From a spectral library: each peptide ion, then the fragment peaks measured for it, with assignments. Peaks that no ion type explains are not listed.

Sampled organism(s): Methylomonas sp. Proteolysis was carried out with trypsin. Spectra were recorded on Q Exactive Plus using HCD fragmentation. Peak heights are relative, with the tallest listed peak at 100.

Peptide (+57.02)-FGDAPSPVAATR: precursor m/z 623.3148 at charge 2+
```text
(177.102,100) a1
(798.448,83) y8
(175.119,63) y1
(377.146,50) b3
(143.118,34) internal VA-CO
(869.484,28) y9
(171.113,25) internal VA
(120.081,22) imm. F
(614.364,18) y6
(262.119,18) b2
(158.092,18) y1-NH3
(984.512,15) y10
(1041.536,15) y11
(701.400,11) y7
(197.129,9) internal PV
(187.072,9) internal DA
(234.124,8) a2
```
Probability: 85%

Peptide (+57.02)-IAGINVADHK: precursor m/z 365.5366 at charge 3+
```text
(143.118,100) a1
(299.171,32) b3
(110.072,27) imm. H
(284.172,25) y2
(214.155,20) a2
(242.150,18) b2
(470.236,17) y4
(266.161,12) y2-H2O
(253.093,10) internal DH
(683.347,9) y6
(324.130,9) internal ADH
(569.305,7) y5
(666.322,6) y6-NH3
(129.102,6) y1-H2O
(399.199,6) y3
(452.226,6) y4-H2O
(171.113,5) b1
(147.113,5) y1
(285.156,4) y5^2
(412.255,4) b4
(384.262,4) a4
(228.135,4) internal IN
(130.087,4) y1-NH3
(225.098,3) internal DH-CO
(381.190,3) y3-H2O
(526.298,2) b5
(423.200,2) internal VADH
```
Probability: 90%

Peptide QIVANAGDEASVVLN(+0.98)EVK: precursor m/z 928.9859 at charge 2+
```text
(214.155,100) a2
(242.150,64) b2
(490.251,63) y4
(603.336,43) y5
(324.191,37) b3-NH3
(1260.633,32) y12
(246.181,31) y2
(702.405,31) y6
(341.218,26) b3
(580.310,24) b6-NH3
(147.113,22) y1
(224.139,22) b2-H2O
(888.507,18) y8
(1516.748,17) y15
(1331.668,17) y13
(129.102,17) y1-H2O
(357.214,17) y3-H2O
(375.225,17) y3
(129.066,17) internal AG
(323.207,16) b3-H2O
(285.156,15) internal VAN
(1445.705,14) y14
(186.088,14) internal AN
(959.542,14) y9
(101.071,13) a1
```
Probability: 99%

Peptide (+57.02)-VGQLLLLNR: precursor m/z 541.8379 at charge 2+
```text
(129.102,100) a1
(926.578,39) y8
(628.414,27) y5
(741.498,22) y6
(515.330,21) y4
(342.177,18) b3
(869.557,16) y7
(214.119,16) b2
(402.246,12) y3
(175.119,11) y1
(186.124,11) a2
(101.071,7) imm. Q
(455.262,6) b4
(272.135,6) y2-NH3
(289.162,6) y2
(852.535,5) y7-NH3
(909.551,5) y8-NH3
(227.175,4) internal LL
(186.088,4) internal GQ
(385.219,4) y3-NH3
(299.172,3) internal GQL
(199.180,3) internal LL-CO
(242.150,2) internal QL
(340.260,2) internal LLL
(158.092,2) y1-NH3
(611.388,2) y5-NH3
```
Probability: 85%